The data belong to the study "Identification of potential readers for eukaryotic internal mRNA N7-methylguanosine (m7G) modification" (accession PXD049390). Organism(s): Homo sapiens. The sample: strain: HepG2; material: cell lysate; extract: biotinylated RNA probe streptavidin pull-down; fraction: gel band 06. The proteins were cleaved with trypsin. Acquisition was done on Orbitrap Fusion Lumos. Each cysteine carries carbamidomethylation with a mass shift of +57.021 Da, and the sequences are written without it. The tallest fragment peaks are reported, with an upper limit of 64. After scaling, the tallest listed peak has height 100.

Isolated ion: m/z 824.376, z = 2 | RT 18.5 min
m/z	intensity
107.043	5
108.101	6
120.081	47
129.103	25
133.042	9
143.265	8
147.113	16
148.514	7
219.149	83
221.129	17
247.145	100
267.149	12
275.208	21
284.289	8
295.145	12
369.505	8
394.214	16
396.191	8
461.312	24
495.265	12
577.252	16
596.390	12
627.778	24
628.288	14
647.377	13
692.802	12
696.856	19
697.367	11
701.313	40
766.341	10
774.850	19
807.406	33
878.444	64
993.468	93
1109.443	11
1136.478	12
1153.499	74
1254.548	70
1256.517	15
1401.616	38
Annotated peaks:
* 147.11 = y1
* 275.21 = y2
* 461.31 = y4
* 647.38 = y6
* 807.41 = y7
* 878.44 = y8
* 993.47 = y9
* 1153.50 = y10
* 577.25 = y10 2+
* 1254.55 = y11
* 627.78 = y11 2+
* 1401.62 = y12
* 701.31 = y12 2+
* 774.85 = y13 2+
* 247.15 = b2
* 394.21 = b3
* 495.27 = b4
* 129.10 = y1-H2O
* 1136.48 = y10-NH3
* 692.80 = y12-NH3 2+
* 766.34 = y13-NH3 2+
* 219.15 = a2
* 267.15 = FF-CO internal
* 295.15 = FF internal
* 396.19 = FFT internal
* 120.08 = immonium F
* 133.04 = immonium C(cam)
Candidate: VFFTCN[Deamidated]ACGESVKK
Certainty: secure
Calculated monoisotopic mass: 1646.7433 Da
Explained intensity: 86%
Backbone bonds with an ion: 11 of 13
From protein: Cell growth-regulating nucleolar protein (LYAR, Q9NX58)
Measured neutral mass: 1646.737 Da